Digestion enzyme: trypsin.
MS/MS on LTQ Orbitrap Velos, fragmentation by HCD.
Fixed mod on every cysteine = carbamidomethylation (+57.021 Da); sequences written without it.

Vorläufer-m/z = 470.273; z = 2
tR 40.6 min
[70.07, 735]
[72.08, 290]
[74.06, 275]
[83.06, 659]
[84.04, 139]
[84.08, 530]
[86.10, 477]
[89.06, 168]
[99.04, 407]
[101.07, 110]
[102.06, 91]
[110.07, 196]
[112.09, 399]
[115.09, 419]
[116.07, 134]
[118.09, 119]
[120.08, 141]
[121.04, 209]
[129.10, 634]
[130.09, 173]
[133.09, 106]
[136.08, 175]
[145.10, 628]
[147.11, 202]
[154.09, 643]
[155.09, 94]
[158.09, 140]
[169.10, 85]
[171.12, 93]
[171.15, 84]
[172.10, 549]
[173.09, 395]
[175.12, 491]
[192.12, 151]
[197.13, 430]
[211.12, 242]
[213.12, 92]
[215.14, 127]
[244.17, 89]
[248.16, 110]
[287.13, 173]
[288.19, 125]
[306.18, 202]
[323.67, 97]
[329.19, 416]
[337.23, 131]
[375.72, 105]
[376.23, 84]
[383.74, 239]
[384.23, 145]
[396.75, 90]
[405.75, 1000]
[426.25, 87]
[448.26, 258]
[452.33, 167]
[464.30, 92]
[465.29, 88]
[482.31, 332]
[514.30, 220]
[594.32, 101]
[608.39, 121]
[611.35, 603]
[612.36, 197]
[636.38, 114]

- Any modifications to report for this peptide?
  No, none to report.

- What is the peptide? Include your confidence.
  TARPPLRE
Posterior probability: 95%

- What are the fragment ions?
  y4 at 514.30; y5 at 611.35; y5^2 at 306.18; y6^2 at 384.23; b2 at 173.09; b3 at 329.19; b4 at 426.25; b6 at 636.38; b7^2 at 396.75; y2-NH3 at 287.13; y5-NH3 at 594.32; y6-NH3^2 at 375.72; a1 at 74.06; a2 at 145.10; a6 at 608.39; internal RPPL at 464.30; imm P at 70.07; imm E-H2O at 84.04; imm L/I at 86.10; imm E at 102.06; imm R-NH3 at 112.09

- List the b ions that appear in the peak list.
  b2, b3, b4, b6 and b7.